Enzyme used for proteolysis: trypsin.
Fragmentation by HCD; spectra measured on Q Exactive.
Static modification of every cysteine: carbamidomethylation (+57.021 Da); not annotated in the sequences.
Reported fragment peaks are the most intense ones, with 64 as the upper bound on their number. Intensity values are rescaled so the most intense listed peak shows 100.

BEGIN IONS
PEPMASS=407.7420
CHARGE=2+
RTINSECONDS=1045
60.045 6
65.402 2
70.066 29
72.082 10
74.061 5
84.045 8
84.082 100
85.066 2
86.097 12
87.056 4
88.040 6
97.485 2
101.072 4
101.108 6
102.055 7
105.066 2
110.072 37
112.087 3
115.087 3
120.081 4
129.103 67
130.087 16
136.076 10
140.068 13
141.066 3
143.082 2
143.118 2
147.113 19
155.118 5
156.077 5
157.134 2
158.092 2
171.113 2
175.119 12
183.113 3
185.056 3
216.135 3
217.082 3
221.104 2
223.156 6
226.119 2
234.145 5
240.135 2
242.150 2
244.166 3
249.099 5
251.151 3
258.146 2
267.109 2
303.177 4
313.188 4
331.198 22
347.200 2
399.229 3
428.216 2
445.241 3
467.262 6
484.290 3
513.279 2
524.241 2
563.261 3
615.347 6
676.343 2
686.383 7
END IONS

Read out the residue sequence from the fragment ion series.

The precursor is at m/z 407.7420, its charge is 2+, and its neutral mass is 813.469 Da.

Reading from the C-terminal end, the y series starts at water plus a proton (19.018):
y1 147.113: +128.095 = K
y2 234.145: +87.032 = S
y3 331.198: +97.053 = P
y4 445.241: +114.043 = N
y6 615.347: +170.106 = perhaps A + V, or G + L/I (order unknown)
y7 686.383: +71.036 = A
What is left from the last y ion to MH+: 128.09 = K

That gives KA(170.106 Da)NPSK; these steps do not settle the rest.

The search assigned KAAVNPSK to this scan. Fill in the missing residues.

AV accounts for the 170.106 gap (calc. 170.106).
Peptide mass: 813.471 Da (calculated).

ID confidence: fairly high
Annotation: y1 = 147.113, y2 = 234.145, y3 = 331.198, y4 = 445.241, y6 = 615.347, y7 = 686.383, b5 = 484.290, y1-H2O = 129.103, y1-NH3 = 130.087, y2-H2O = 216.135, y3-H2O = 313.188, y4-NH3 = 428.216, b2-NH3 = 183.113, b5-NH3 = 467.262, a1 = 101.108, prec-NH3^2 = 399.229, internal-AAV = 242.150, immonium S = 60.045, immonium P = 70.066, immonium V = 72.082, immonium K-NH3 = 84.082, immonium N = 87.056